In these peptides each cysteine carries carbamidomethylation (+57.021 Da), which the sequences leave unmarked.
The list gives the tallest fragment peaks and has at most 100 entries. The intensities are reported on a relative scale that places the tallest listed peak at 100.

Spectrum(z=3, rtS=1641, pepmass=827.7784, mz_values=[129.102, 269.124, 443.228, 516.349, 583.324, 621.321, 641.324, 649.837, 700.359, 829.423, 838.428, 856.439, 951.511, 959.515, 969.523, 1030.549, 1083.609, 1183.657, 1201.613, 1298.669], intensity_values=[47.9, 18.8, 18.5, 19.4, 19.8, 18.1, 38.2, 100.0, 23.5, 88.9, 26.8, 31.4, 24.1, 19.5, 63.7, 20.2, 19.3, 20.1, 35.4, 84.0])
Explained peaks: 516.349 (y4) | 959.515 (y8) | 1030.549 (y9) | 1201.613 (y11) | 1298.669 (y12) | 649.837 (y12++) | 700.359 (y13++) | 856.439 (b8) | 969.523 (b9) | 1183.657 (b11) | 129.102 (y1-H2O) | 641.324 (y12-NH3++) | 838.428 (b8-H2O) | 951.511 (b9-H2O) | 583.324 (b11-H2O++) | 269.124 (internal-PGN)
Candidate sequences:
1. EAGEKLIDLLTPGNANAEEQLKK | probable
Bonds covered: 8 of 22
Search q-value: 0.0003
Observed mass: 2480.313 Da

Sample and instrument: The sample: material: biological traces on historical clothing; extract: SDS-PAGE single band, trypsin digest. Protease for the digest: trypsin. The instrument was Orbitrap Astral.